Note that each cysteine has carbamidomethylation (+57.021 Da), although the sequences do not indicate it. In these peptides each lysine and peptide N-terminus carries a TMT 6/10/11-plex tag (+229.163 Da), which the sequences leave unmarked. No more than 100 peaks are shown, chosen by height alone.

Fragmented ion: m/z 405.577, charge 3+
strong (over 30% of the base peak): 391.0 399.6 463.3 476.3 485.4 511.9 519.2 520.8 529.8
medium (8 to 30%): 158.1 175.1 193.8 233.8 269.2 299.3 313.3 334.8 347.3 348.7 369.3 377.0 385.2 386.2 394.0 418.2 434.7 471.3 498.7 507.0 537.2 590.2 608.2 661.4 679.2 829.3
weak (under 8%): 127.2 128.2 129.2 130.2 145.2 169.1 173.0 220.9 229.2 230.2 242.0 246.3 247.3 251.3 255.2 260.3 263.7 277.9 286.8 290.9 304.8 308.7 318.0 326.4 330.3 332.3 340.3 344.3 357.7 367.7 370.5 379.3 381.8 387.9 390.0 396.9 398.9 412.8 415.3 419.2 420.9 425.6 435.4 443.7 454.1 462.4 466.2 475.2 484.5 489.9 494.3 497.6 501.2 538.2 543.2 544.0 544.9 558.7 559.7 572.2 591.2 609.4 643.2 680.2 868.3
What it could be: {"RPAAATATAR": 0.99}
Molecular formula: C48[13C]4H92N17[15N]O15
Calculated mass: 1213.7094 Da
Share of listed intensity explained: 40%
Backbone bonds with an ion: 8 of 9
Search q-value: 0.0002
Protein match: Microtubule-associated protein 4 (Map4, P27546)
Protein positions: 726-735
Taxon: Mus musculus
Neutral mass: 1213.709 Da
Peaks accounted for: 158.1 is y1-NH3 | 175.1 is y1 | 193.8 is b1^2 | 313.3 is b4^2 | 347.3 is y3 | 348.7 is b5^2 | 418.2 is y4 | 419.2 is y4+i | 434.7 is b7^2 | 476.3 is b8-H2O^2 | 485.4 is b8^2 | 511.9 is b9-H2O^2 | 519.2 is y5 | 520.8 is b9^2 | 590.2 is y6 | 591.2 is y6+i | 661.4 is y7 | 829.3 is y9

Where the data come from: Organism: Mus musculus. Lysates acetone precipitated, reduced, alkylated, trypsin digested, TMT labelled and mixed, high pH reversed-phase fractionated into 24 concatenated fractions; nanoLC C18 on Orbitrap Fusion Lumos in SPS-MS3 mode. The proteins had been digested by trypsin. Peptide fragmentation: CID. Fragments were measured at unit resolution, so match them within 0.5 m/z.